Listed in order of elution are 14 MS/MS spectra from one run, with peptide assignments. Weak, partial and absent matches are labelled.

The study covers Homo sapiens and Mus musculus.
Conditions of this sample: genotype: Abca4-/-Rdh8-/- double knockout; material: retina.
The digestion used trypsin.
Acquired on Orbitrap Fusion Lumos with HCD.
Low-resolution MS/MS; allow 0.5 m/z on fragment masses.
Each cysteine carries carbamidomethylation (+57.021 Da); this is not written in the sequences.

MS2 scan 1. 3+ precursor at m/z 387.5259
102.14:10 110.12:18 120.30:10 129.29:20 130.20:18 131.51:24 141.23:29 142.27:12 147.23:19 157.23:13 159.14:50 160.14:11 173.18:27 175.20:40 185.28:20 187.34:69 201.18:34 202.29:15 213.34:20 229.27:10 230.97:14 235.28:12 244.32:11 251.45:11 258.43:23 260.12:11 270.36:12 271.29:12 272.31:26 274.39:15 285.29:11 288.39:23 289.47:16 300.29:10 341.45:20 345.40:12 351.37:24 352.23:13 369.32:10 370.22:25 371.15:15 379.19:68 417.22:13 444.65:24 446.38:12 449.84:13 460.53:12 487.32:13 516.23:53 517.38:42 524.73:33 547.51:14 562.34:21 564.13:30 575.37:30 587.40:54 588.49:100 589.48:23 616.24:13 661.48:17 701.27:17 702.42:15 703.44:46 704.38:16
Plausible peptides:
- DREDALGDLR with an M+1 precursor [0.90]
Matched intensity: 23%
Assigned peaks:
y1+ 175.20
b3++ 201.18
a2+ 244.32
y2-H2O+ 270.36
b2+ 272.31
y2+ 288.39
b7++ 379.19
y4+ 460.53
b4+ 516.23
b5+ 587.40

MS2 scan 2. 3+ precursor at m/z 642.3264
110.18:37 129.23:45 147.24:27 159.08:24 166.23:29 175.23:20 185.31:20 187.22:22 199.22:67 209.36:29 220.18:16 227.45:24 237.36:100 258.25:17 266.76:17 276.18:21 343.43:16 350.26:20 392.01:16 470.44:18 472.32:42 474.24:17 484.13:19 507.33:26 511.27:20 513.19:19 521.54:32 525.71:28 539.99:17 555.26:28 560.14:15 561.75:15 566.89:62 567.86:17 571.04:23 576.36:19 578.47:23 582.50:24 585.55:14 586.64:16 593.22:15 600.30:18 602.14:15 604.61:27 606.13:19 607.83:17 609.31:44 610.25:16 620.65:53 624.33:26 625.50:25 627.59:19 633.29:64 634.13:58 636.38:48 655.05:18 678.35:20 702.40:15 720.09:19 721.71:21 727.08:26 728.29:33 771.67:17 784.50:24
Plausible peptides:
- VHFFTQDHKPSNPLEK with an M+1 precursor [0.45]
- VHFFTQ(deam)DHKPSNPLEK [0.40]
- none of these [0.15]
Deamidation and a 13C precursor both add about 1 Da.
Assigned peaks for the leading candidate:
H immonium 110.18
y1-H2O+ 129.23
y1+ 147.24
b2+ 237.36
y2-H2O+ 258.25
y2+ 276.18
y9++ 525.71
b9++ 571.04
y5+ 600.30
y15+++ 609.31
p-H2O+++ 636.38
b12++ 720.09
y7+ 784.50

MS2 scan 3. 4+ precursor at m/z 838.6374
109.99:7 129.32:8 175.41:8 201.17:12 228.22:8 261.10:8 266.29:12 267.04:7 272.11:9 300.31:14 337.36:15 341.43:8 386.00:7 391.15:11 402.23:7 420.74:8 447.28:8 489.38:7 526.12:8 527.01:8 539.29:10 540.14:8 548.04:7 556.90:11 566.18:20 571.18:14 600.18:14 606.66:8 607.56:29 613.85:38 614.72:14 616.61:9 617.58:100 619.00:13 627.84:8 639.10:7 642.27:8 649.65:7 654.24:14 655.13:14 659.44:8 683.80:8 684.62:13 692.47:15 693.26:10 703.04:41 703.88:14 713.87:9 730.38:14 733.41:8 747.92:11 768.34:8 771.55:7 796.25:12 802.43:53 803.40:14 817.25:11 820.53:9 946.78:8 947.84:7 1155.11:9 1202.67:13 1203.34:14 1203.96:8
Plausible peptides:
- KCEAEEAEPPAATQPQTSETQ(deam)ISHLPESER [0.65]
- KCEAEEAEPPAATQPQTSETQISHLPESER with an M+1 precursor [0.10]
- KCEAEEAEPPAATQ(deam)PQTSETQISHLPESER [0.05]
- KCEAEEAEPPAATQPQ(deam)TSETQISHLPESER [0.05]
Assigned peaks for the leading candidate:
H immonium 109.99
a2+ 261.10
b2-NH3+ 272.11
y3+ 391.15
b4+ 489.38
b10++ 571.18
b5-H2O+ or y5-NH3+ 600.18
b11++ 606.66
y16+++ or b17+++ 613.85
y5+ 617.58
b12++ 642.27
y11++ 649.65
y6+ 730.38
y22+++ 802.43
y22++ 1203.34

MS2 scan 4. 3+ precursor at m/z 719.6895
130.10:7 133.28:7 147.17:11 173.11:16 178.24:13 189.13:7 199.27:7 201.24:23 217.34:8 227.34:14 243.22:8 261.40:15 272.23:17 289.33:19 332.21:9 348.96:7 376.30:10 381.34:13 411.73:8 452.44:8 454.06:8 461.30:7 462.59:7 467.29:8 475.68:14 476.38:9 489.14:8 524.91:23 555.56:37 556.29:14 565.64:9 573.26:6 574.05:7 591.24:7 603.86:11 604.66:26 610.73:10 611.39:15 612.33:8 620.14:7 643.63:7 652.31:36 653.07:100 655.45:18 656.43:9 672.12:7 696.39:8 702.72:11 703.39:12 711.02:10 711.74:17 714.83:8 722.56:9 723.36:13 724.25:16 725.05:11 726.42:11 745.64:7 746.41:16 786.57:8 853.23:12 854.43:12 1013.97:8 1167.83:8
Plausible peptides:
- GGRPNEIEPPPPEMPPWQK with an M+1 precursor [0.30]
- GGRPN(deam)EIEPPPPEMPPWQK [0.30]
- GGR(cit)PNEIEPPPPEMPPWQK [0.30]
- none of these [0.10]
Assigned peaks for the leading candidate:
y1-NH3+ 130.10
y1+ 147.17
a3+ 243.22
y3+ 461.30
b9++ 475.68
y9++ 555.56
y10++ 603.86
b6+ 611.39
y11++ 652.31
y5+ 655.45
y5+ 13C 656.43
a7+ 696.39
b7+ 724.25
y6+ 786.57
b8+ 853.23

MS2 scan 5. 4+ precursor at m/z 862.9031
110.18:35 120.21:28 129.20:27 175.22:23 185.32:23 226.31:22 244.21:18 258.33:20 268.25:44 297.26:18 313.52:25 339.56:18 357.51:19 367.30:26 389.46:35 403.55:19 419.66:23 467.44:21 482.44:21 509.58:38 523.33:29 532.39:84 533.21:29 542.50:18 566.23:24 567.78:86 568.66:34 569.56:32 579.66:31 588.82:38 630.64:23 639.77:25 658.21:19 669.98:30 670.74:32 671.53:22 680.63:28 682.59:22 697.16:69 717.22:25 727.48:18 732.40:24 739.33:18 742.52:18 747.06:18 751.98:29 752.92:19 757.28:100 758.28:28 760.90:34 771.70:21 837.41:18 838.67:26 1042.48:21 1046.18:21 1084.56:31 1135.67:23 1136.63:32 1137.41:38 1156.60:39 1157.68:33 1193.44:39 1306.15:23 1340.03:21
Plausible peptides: no reliable match

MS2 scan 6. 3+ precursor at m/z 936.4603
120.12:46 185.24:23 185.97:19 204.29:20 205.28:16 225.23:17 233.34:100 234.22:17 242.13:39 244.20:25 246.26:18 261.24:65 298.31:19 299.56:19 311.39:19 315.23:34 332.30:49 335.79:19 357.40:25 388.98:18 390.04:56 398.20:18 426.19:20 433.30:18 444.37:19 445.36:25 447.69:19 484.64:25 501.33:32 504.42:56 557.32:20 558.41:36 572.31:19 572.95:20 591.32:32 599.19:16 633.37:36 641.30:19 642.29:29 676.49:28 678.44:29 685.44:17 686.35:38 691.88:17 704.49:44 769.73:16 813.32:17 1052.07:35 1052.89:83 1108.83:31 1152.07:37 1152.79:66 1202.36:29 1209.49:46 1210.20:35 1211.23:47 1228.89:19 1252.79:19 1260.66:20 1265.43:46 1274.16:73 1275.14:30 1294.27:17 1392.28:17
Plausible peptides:
- FIQDSIFGLCPHMTEDNKDLIQGK with an M+1 precursor [0.90]
Matched intensity: 36%
Assigned peaks:
F immonium 120.12
y2+ 204.29
a2+ 233.34
b2+ 261.24
y3-NH3+ 315.23
y3+ 332.30
y4+ 445.36
b4+ 504.42
y5+ 558.41
b5+ 591.32
a6+ 676.49
b6+ 704.49
y14++ 813.32
y18++ 1052.07
y19++ 1108.83
y20++ 1152.07
y21++ 1209.49
y11+ or b11-H2O+ 1260.66

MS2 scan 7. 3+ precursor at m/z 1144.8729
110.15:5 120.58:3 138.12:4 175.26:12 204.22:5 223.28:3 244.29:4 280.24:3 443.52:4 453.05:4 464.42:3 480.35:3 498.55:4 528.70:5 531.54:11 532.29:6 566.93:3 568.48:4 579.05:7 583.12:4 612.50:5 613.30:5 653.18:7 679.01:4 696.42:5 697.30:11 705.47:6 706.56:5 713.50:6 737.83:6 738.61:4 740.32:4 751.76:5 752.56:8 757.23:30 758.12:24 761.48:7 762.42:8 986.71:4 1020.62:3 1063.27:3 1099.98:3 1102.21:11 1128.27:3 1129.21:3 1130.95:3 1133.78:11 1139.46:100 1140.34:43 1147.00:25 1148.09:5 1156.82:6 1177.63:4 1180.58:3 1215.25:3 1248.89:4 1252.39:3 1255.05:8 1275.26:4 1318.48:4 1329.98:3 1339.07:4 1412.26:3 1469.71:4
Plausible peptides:
- EGSSHNWQHITDQIGMFCFTGLKPEQVER with an M+1 precursor [0.75]
- EGSSHN(deam)WQHITDQIGMFCFTGLKPEQVER [0.05]
- none of these [0.20]
Assigned peaks for the leading candidate:
H immonium 110.15
y1+ 175.26
y7++ 443.52
b5-H2O+ 480.35
y4+ 531.54
y10++ 579.05
b6+ 612.50
b12++ 697.30
y6+ 757.23
y17++ 1020.62
y10+ 1156.82

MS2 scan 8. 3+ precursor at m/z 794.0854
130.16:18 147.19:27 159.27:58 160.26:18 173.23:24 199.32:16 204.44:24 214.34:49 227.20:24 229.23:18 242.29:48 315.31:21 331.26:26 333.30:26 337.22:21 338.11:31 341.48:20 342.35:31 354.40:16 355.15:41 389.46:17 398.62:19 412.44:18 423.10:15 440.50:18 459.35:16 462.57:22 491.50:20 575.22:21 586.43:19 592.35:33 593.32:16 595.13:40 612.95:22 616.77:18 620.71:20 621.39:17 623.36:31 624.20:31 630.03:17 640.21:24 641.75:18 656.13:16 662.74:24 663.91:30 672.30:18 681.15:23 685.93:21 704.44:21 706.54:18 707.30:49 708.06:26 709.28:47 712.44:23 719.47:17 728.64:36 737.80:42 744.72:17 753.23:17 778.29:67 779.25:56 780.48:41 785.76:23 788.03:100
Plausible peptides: no confident match

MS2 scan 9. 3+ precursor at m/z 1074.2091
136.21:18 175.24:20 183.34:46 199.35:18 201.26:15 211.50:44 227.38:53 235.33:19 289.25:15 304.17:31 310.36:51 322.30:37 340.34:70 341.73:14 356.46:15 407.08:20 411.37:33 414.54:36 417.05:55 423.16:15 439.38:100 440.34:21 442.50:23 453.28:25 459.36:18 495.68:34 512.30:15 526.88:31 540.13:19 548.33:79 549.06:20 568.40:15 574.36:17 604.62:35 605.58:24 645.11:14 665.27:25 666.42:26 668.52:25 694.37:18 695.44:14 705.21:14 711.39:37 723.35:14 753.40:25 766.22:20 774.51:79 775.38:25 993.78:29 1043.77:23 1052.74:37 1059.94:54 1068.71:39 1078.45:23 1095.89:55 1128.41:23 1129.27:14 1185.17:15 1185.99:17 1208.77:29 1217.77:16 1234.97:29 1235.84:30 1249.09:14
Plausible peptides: unassigned

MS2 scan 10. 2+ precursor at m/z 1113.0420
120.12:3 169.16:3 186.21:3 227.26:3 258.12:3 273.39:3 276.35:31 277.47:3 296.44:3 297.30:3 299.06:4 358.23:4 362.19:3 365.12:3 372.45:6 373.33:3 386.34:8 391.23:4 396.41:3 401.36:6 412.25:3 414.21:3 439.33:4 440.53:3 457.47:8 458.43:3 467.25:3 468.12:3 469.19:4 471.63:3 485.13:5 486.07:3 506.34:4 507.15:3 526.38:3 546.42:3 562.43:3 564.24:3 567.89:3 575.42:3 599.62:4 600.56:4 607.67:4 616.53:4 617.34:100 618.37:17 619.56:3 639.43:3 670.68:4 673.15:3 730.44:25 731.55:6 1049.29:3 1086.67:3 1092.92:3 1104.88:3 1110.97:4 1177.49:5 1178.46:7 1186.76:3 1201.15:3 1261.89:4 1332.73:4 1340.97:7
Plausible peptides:
- VSQGLN(deam)GDLYFSNVLPEDTR [0.80]
- none of these [0.20]
Assigned peaks:
F immonium 120.12
b2-H2O+ 169.16
y2-H2O+ 258.12
y2+ 276.35
b3-H2O+ 297.30
y3+ 391.23
a5+ 457.47
b5-H2O+ 467.25
y5+ 617.34
y5+ 13C 618.37
b7-H2O+ 639.43
y6+ 730.44
y6+ 13C 731.55

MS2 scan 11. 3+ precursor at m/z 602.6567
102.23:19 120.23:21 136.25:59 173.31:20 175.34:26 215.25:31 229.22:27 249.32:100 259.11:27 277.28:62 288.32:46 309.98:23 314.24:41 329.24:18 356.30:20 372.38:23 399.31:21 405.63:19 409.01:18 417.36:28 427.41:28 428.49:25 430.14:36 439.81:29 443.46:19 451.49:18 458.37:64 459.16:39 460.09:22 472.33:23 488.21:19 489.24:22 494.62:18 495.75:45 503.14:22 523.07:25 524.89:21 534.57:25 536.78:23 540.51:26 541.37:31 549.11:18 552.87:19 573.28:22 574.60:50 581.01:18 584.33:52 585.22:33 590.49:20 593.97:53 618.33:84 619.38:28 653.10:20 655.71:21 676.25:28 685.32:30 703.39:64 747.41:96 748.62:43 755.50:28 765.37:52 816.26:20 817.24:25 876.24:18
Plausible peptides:
- YLPDTLLLEECGLLR with an M+1 precursor [0.90]
Matched intensity: 37%
Assigned peaks:
Y immonium 136.25
a2+ 249.32
b2+ 277.28
y2+ 288.32
b7++ 409.01
y4+ 458.37
b4+ 489.24
y8++ 495.75
y5+ 618.33
y5+ 13C 619.38
b6+ 703.39
y6+ 747.41
y13++ 765.37
b14++ 816.26

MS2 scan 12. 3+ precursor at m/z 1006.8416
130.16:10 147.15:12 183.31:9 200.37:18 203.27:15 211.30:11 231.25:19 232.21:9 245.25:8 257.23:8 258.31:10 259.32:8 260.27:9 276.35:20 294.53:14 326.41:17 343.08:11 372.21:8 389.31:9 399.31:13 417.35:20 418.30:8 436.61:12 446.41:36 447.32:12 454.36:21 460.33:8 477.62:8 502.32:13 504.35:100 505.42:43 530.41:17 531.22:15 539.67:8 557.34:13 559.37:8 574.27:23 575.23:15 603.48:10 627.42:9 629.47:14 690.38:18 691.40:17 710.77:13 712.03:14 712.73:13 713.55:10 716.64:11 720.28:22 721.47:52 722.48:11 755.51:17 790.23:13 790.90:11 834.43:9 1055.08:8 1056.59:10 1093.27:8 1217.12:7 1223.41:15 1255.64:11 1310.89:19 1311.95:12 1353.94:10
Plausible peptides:
- EFAN(deam)IHPFVPLDQAQGYQQLFQGLEK [0.50]
- EFANIHPFVPLDQAQGYQQLFQGLEK with an M+1 precursor [0.25]
- EFANIHPFVPLDQ(deam)AQGYQQLFQGLEK [0.05]
- EFANIHPFVPLDQAQ(deam)GYQQLFQGLEK [0.05]
- none of these [0.15]
Assigned peaks for the leading candidate:
y1+ 147.15
y2-H2O+ 258.31
y2+ 276.35
y3+ 389.31
y4+ 446.41
y4+ 13C 447.32
y5-NH3+ 557.34
b5-NH3+ 559.37
y5+ 574.27
y10++ 627.42
y12++ 720.28
y6+ 721.47
y6+ 13C 722.48
b13++ or y13++ 755.51
b14++ 790.90
y7+ 834.43
b9+ 1056.59
b19++ 1093.27
b21++ 1223.41
y11+ 1310.89
y11+ 13C 1311.95

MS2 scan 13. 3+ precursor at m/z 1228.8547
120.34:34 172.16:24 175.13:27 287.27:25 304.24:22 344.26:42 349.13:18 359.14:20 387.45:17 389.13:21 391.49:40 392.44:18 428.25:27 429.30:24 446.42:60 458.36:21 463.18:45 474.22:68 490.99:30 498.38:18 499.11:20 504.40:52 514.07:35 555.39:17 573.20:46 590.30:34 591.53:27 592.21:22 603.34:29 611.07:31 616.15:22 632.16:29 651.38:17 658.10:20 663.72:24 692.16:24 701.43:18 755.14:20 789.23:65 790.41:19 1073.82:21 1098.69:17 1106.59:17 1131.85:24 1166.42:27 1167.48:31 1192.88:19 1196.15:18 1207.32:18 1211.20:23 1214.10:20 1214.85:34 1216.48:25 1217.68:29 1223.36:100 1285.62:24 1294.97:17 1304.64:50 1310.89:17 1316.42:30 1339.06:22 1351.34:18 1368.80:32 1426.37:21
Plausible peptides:
- NGDGFVDQDEYIADMFSHEDN(deam)GPEPDWVLSER [0.40]
- none of these [0.60]
Assigned peaks:
F immonium 120.34
b2+ 172.16
y1+ 175.13
y2+ 304.24
b4+ 344.26
y3+ 391.49
b5-NH3+ 474.22
y4+ 504.40
b6-NH3+ 573.20
b6+ 590.30
y5+ 603.34
y6+ 789.23
y6+ 13C 790.41
y18++ 1073.82
y21-H2O++ 1214.10
y22++ 1304.64
y23++ 1368.80

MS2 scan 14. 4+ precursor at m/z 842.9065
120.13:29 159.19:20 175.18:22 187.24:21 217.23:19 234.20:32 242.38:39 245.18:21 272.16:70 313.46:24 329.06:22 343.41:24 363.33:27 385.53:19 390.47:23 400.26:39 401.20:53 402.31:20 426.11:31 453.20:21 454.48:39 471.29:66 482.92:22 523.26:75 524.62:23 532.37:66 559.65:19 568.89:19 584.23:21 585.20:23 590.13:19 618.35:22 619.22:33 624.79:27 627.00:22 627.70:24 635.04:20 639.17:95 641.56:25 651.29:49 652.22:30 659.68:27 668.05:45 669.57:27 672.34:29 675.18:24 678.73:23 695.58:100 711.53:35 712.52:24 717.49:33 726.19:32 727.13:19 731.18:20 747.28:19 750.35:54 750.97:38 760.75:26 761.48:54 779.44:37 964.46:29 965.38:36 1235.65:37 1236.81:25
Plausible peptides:
- SALQAIGVEAHQ(deam)AIMIGDDIVGDVGGAQQCGMR [0.45]
- SALQAIGVEAHQAIMIGDDIVGDVGGAQQCGMR with an M+1 precursor [0.40]
- none of these [0.15]
Assigned peaks for the leading candidate:
b2+ 159.19
y1+ 175.18
b3+ 272.16
y3+ 363.33
y6++ 390.47
b4+ 400.26
b5-H2O+ 453.20
y8++ 454.48
b5+ 471.29
y9++ 482.92
y4+ 523.26
y10++ 532.37
b6+ 584.23
y12++ 618.35
y5+ 651.29
y13++ 668.05
b15++ 761.48
y6+ 779.44
y9+ 964.46
y12+ 1235.65
y12+ 13C 1236.81